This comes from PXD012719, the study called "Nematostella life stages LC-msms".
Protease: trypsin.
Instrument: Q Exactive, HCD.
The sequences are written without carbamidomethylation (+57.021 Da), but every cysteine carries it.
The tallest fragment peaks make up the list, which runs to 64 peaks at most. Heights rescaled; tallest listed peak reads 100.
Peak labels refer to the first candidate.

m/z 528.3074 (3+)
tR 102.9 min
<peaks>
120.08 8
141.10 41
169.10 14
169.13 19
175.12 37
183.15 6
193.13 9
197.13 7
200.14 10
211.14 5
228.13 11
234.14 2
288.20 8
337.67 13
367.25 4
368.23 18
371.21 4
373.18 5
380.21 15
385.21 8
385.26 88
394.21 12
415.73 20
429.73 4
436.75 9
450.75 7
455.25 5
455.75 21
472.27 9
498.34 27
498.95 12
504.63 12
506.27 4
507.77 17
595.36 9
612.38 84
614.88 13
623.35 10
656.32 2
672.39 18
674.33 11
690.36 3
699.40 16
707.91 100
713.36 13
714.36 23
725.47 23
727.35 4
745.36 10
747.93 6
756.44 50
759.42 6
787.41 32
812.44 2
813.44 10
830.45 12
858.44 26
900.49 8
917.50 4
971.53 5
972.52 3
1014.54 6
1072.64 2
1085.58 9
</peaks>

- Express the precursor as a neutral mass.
  A neutral mass of 1581.900 Da follows from (m/z − 1.00728) × 3.

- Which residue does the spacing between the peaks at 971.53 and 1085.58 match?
  Delta = 114.05; match: asparagine (N) (residue mass 114.04).

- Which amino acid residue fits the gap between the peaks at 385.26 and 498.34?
  Measured gap 113.08 versus residue mass 113.08: a match to leucine or isoleucine (L/I).

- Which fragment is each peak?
  120.08: Imm-F
141.10: a2
169.10: b2
175.12: y1
183.15: internal-LP-28
193.13: y3^2
200.14: internal-LN-28
211.14: internal-LP
228.13: internal-LN
288.20: y2
367.25: y3-18
368.23: y3-17
373.18: b7^2
385.26: y3
429.73: b8^2
498.34: y4
504.63: y13^3
595.36: y5-17
612.38: y5
614.88: y10^2
672.39: y11^2
674.33: internal-PADRFS
699.40: y12-17^2
707.91: y12^2
725.47: y6
727.35: b7-18
745.36: b7
747.93: y13-17^2
756.44: y13^2
830.45: a8
858.44: b8
971.53: b9
1072.64: y9
1085.58: b10

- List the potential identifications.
  APADRFSLLNLPLR
Match probability: 0.99